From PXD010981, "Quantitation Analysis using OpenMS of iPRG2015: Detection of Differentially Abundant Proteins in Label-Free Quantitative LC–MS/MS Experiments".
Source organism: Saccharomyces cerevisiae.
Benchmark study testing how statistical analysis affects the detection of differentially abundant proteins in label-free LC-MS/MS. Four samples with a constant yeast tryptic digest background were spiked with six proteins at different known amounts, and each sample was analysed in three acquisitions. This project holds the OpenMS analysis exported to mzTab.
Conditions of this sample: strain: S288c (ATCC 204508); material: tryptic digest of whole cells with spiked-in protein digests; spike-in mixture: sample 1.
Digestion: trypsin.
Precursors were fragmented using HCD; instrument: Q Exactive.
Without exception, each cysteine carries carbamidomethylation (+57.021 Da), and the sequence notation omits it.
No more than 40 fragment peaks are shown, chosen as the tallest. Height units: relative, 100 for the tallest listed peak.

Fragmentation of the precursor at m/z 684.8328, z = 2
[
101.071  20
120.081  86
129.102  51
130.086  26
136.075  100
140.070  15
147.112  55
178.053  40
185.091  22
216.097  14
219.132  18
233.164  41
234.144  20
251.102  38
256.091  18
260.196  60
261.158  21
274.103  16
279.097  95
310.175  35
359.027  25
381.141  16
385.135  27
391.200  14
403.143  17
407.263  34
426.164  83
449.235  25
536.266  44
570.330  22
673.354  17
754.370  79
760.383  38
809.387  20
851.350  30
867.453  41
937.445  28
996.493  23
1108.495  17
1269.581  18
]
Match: VN[Deamidated]GTELAFSSQSK
Reliability: near certain, 99%
Modified residues: deamidation on N2 | Error: -4.3 ppm | Intensity explained: 38% | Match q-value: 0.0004 | Protein: Clustered mitochondria protein 1 (CLU1, Q03690) | Precursor neutral mass: 1367.651 Da | Order not shown by the fragments: N2-T4, A7-F8, S10-Q11
Labelled peaks:
* 147.112 = y1
* 234.144 = y2
* 449.235 = y4
* 536.266 = y5
* 754.370 = y7
* 867.453 = y8
* 996.493 = y9
* 1269.581 = y12
* 129.102 = y1-H2O
* 130.086 = y1-NH3
* 256.091 = internal N[Deamidated]GT-H2O
* 274.103 = internal N[Deamidated]GT
* 403.143 = internal N[Deamidated]GTE
* 101.071 = immonium Q
* 120.081 = immonium F